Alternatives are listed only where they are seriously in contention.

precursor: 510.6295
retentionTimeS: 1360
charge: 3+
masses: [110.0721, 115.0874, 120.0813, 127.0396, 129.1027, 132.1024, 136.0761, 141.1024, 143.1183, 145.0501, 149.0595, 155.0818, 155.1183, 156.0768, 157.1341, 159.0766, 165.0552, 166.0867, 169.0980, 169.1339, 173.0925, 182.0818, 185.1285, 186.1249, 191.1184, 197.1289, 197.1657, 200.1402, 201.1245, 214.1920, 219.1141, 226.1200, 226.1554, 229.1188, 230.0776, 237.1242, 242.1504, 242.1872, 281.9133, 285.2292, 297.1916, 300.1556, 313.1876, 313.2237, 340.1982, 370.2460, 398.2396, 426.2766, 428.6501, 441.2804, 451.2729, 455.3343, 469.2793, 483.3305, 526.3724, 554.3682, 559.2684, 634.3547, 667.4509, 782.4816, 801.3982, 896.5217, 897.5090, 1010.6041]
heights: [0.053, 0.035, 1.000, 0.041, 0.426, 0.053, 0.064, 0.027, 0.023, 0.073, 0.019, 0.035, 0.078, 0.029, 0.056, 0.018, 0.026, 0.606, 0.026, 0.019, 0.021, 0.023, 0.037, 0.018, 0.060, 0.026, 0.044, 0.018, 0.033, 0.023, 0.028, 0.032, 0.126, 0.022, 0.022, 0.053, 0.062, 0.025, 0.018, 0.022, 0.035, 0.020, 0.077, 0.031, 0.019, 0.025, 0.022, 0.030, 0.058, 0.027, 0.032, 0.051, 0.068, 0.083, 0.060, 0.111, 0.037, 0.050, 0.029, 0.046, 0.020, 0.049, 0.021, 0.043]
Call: KIAGIAIDNPKATAF
Chance of being right: 99%
Chemical formula: C70H116N18O20 | Calculated monoisotopic mass: 1528.8613 Da | Precursor error: +3.5 ppm | Protein match: AsmA domain-containing protein (NITMOv2_0201, A0A0K2G6P0) | Taxon: Nitrospira moscoviensis | Stretches of unproven order: K1-I2, P10-T13
Fragment ions:
120.0813 F immonium
166.0867 y1
226.1554 internal PK
554.3682 b6
483.3305 b5
313.1876 internal AGIA
469.2793 internal PKATA
242.1504 internal IAG
526.3724 a6
157.1341 internal IA-CO
237.1242 y2
455.3343 a5
634.3547 y6
896.5217 b9
782.4816 b8
185.1285 internal IA
155.0818 internal AT-H2O
297.1916 internal PKA
201.1245 internal ID-CO
313.2237 b3
667.4509 b7
219.1141 y2-H2O
242.1872 b2
370.2460 b4
214.1920 a2
398.2396 internal PKAT
230.0776 internal DN
229.1188 internal ID
285.2292 a3
173.0925 internal AT
300.1556 internal AID
340.1982 internal NPK
200.1402 internal KA

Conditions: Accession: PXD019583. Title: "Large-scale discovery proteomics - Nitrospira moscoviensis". The biological material was derived from Nitrospira moscoviensis. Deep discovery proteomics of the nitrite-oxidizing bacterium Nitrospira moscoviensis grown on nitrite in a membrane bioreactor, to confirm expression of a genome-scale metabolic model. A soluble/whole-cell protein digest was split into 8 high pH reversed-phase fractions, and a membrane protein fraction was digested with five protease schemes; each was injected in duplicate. The sample: strain: M-1; genome: NZ_CP011801.1; material: cells; medium: NOB mineral salts medium with nitrite; setting: membrane bioreactor, steady state; extract: membrane protein fraction (DDM solubilised). The digesting enzyme was chymotrypsin. The peptides were measured on Q Exactive.